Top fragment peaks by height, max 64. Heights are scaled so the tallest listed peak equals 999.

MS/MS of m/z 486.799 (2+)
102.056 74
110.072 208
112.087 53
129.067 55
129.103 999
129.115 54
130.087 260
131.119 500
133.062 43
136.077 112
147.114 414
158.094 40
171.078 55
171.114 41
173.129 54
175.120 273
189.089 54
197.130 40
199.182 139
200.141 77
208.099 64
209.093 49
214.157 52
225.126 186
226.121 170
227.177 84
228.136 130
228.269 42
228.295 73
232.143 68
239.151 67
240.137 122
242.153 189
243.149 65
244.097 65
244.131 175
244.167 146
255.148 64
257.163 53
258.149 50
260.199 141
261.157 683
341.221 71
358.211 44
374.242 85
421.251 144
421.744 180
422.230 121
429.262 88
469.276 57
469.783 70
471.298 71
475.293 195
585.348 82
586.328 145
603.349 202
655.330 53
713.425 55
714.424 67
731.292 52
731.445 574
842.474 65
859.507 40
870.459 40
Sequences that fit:
1. LQKQTLNK, 99%
Formula: C42H77N13O13
Intensity explained: 57%
Protein: Egg-specific protein (693022, Q17219)
Stretches of unproven order: none
Fragment matches: 129.103: y1-H2O; 130.087: y1-NH3; 147.114: y1; 200.141: int. LN-CO; 214.157: a2; 225.126: b2-NH3; 228.136: int. LN; 242.153: b2; 244.131: y2-NH3; 257.163: int. QK; 261.157: y2; 358.211: int. KQT; 374.242: y3; 421.251: y7-H2O++; 421.744: y7-NH3++; 471.298: int. KQTL; 475.293: y4; 586.328: y5-NH3; 603.349: y5; 714.424: y6-NH3; 731.445: y6; 842.474: y7-NH3; 859.507: y7

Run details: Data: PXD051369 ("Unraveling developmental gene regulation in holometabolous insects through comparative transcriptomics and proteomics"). Derived from Bombyx mori. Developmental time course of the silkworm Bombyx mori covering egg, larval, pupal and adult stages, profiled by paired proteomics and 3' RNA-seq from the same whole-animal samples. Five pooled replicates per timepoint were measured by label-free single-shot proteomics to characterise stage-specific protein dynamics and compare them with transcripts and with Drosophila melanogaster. Digestion protease: trypsin. Tandem mass spectra were obtained on Orbitrap Exploris 480 by means of HCD fragmentation.